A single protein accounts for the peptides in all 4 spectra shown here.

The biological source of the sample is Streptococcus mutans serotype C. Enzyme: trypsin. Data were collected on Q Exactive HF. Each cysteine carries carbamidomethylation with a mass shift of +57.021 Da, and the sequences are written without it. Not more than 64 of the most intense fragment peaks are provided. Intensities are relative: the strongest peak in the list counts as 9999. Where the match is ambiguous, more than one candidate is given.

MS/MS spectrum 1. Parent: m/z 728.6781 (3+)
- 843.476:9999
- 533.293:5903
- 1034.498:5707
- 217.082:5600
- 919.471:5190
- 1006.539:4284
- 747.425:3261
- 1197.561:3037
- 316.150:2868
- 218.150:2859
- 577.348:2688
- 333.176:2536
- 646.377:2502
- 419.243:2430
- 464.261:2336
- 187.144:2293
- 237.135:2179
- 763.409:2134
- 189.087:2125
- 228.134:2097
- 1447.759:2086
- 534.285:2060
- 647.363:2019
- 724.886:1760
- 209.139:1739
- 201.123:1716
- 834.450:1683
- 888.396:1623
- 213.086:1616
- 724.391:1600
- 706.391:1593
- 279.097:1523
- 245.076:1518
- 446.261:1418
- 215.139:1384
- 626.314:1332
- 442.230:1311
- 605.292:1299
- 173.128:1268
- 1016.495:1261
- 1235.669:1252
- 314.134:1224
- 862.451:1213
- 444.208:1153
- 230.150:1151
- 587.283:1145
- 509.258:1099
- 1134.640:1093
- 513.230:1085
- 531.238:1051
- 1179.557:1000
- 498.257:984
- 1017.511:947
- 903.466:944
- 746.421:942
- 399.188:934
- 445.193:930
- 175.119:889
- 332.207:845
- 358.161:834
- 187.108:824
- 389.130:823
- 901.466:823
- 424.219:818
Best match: SEVQSIEDVYDGDTISLDAK
Confidence in the match: almost certain
Runners-up: -
Ion assignments:
y2: 218.150
y3: 333.176
y4: 446.261
y5: 533.293
y6: 646.377
y7: 747.425
y8: 862.451
y9: 919.471
y10: 1034.498
y11: 1197.561
b2: 217.082
b3: 316.150
b4: 444.208
b5: 531.238
b8: 888.396
y2-NH3: 201.123
y9-H2O: 901.466
y10-H2O: 1016.495
y11-H2O: 1179.557
b5-H2O: 513.230
b6-H2O: 626.314
a2: 189.087
TI-CO internal: 187.144
TI internal: 215.139
VQ internal: 228.134
ED internal: 245.076
YD internal: 279.097
IED internal: 358.161
DGDT internal: 389.130
SIED internal: 445.193
Likely co-fragmented peptide: HVLNLEGANSAELDPDTKYPVIDIMR (4+, m/z 728.37): y1 175.119, b2 237.135, y3 419.243, b4 464.261, b5 577.348, b6 706.391, y6 746.421, b7 763.409, b8 834.450, y7 843.476, y8 1006.539, y9 1134.640, y12 1447.759

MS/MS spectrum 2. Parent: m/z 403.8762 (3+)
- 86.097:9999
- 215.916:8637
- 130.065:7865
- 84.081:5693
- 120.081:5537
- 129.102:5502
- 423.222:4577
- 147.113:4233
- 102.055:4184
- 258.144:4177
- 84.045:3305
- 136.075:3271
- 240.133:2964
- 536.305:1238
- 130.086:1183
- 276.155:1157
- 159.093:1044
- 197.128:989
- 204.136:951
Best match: EKWTELFEK
Confidence in the match: almost certain
Runners-up: -
Ion assignments:
y1: 147.113
y2: 276.155
y3: 423.222
y4: 536.305
b2: 258.144
y1-H2O: 129.102
y1-NH3: 130.086
b2-H2O: 240.133
a1: 102.055
E-H2O immonium: 84.045
K-NH3 immonium: 84.081
L/I immonium: 86.097
F immonium: 120.081
W immonium: 159.093

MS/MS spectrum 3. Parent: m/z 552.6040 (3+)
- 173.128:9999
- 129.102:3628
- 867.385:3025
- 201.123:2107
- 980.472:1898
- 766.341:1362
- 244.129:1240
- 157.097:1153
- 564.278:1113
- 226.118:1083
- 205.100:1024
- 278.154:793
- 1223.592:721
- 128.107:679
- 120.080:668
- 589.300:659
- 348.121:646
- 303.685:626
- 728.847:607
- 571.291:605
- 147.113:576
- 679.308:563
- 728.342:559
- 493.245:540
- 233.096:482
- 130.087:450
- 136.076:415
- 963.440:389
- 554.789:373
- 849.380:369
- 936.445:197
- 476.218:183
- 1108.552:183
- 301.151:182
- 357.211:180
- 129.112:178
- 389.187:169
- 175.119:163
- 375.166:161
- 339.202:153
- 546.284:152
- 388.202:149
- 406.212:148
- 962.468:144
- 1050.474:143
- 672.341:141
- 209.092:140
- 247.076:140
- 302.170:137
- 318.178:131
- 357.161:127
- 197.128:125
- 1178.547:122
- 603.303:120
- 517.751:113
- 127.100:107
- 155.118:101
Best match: TVTMDKLTSDASQMK
Confidence in the match: almost certain
Runners-up: -
Ion assignments:
y1: 147.113
y2: 278.154
y3: 406.212
y4: 493.245
y5: 564.278
y6: 679.308
y7: 766.341
y8: 867.385
y9: 980.472
y10: 1108.552
y10++: 554.789
y11: 1223.592
y13++: 728.342
b2: 201.123
b3: 302.170
y1-H2O: 129.102
y1-NH3: 130.087
y3-H2O: 388.202
y3-NH3: 389.187
y4-NH3: 476.218
y7-NH3++: 375.166
y8-H2O: 849.380
y9-H2O: 962.468
y9-NH3: 963.440
y11-H2O++: 603.303
a2: 173.128
TM-CO internal: 205.100
TM internal: 233.096
DK internal: 244.129
MD internal: 247.076
TMD internal: 348.121
DKL internal: 357.211
y13++ iso1: 728.847

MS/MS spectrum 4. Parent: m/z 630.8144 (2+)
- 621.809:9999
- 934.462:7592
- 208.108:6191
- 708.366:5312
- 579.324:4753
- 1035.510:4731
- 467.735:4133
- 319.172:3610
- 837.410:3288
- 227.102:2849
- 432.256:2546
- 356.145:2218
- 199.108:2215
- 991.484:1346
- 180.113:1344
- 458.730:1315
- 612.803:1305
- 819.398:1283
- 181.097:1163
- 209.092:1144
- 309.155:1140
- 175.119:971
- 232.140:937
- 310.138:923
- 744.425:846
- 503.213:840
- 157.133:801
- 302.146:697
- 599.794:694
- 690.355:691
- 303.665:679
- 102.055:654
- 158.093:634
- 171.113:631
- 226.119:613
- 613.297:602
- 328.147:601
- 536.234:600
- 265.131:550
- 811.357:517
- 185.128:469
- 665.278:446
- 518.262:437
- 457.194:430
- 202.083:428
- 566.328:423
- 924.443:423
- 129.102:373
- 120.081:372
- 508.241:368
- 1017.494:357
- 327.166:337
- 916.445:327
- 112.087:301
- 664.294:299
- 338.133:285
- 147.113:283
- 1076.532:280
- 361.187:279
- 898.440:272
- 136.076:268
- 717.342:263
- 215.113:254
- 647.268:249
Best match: QPTPEEFISGR
Confidence in the match: almost certain
Runners-up: -
Ion assignments:
y1: 175.119
y2: 232.140
y3: 319.172
y4: 432.256
y5: 579.324
y6: 708.366
y7: 837.410
y8: 934.462
y8++: 467.735
y9: 1035.510
y9++: 518.262
b2: 226.119
b3: 327.166
y1-NH3: 158.093
y2-NH3: 215.113
y3-NH3: 302.146
y6-H2O: 690.355
y7-H2O: 819.398
y8-H2O: 916.445
y8-H2O++: 458.730
y9-H2O: 1017.494
b2-H2O: 208.108
b2-NH3: 209.092
b3-H2O: 309.155
b3-NH3: 310.138
b5-NH3: 536.234
b6-H2O: 664.294
b6-NH3: 665.278
b7-H2O: 811.357
b8-H2O: 924.443
precursor-H2O++: 621.809
PT-CO internal: 171.113
PT-H2O internal: 181.097
PT internal: 199.108
PE internal: 227.102
TPE internal: 328.147
PEE-H2O internal: 338.133
PEE internal: 356.145
TPEE internal: 457.194
PEEF internal: 503.213
E immonium: 102.055
R-NH3 immonium: 112.087
F immonium: 120.081

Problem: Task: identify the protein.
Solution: TcaA 4th domain-containing protein (IGS65_005415, A0AAX1JZY9).

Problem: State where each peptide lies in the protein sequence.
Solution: EKWTELFEK (5-13), QPTPEEFISGR (109-119), TVTMDKLTSDASQMK (225-239), SEVQSIEDVYDGDTISLDAK (387-406).

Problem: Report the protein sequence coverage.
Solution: Coverage 10% (55/566 residues).